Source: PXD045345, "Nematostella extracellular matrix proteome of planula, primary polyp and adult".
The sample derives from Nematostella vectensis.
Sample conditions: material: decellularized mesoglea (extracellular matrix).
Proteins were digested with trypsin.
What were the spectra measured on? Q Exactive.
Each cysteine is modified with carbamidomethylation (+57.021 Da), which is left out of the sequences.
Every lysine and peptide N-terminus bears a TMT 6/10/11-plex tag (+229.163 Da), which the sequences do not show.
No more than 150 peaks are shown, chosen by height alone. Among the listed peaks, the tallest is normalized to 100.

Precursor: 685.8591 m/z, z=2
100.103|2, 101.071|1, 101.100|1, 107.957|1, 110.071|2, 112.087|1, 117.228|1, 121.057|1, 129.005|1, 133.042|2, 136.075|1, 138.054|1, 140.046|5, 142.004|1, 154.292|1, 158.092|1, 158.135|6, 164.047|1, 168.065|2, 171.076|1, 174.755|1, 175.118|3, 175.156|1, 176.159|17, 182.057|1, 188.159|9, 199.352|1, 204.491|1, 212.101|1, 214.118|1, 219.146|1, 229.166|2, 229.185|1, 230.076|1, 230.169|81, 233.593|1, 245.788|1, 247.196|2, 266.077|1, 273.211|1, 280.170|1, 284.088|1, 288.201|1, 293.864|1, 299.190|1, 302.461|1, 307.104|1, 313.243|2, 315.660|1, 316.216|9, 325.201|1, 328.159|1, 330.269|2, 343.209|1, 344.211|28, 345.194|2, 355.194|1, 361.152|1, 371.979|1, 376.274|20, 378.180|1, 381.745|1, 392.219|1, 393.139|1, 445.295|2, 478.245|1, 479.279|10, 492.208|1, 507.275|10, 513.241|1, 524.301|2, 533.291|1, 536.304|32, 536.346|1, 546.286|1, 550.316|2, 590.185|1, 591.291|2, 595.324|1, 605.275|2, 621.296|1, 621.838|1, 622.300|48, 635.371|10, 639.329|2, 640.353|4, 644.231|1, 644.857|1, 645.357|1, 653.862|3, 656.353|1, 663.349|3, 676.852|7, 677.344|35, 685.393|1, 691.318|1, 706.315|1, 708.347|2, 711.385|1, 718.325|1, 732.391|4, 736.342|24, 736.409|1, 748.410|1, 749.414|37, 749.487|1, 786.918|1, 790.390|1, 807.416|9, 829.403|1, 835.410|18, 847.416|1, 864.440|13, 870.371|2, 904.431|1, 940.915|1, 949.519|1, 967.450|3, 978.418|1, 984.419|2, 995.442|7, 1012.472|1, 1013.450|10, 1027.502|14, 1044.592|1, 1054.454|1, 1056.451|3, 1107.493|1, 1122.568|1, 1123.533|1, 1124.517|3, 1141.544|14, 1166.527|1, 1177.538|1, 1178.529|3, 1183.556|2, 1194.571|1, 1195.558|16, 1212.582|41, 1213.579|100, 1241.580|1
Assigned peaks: [(133.042, "immonium C(cam)"), (136.075, "immonium Y"), (214.118, "internal-NV"), (230.076, "internal-DN"), (230.169, "tag ion"), (316.216, "a1"), (344.211, "b1"), (376.274, "y1"), (393.139, "internal-YDN"), (479.279, "a2"), (492.208, "internal-YDNV"), (507.275, "b2"), (536.304, "y2"), (605.275, "b3-17"), (622.300, "b3"), (635.371, "y3"), (676.852, "precursor-18^2"), (677.344, "precursor-17^2"), (708.347, "a4"), (718.325, "b4-18"), (732.391, "y4-17"), (736.342, "b4"), (749.414, "y4"), (807.416, "a5"), (835.410, "b5"), (847.416, "y5-17"), (864.440, "y5"), (967.450, "a6"), (978.418, "b6-17"), (995.442, "b6"), (1027.502, "y6")]
First choice: NYDNVCK
Confidence in the match: 99%
Formula: C53[13C]8H97N13[15N]2O18S | Theoretical neutral mass: 1369.7066 Da | Error: -2.1 ppm | Matched intensity: 56% | Backbone bonds with an ion: 6 of 6 | Source protein: Kazal-like domain-containing protein (NEMVEDRAFT_v1g107329, A7S7C5) | Residues: 28-34 | Organism: Nematostella vectensis | Order taken from the database: none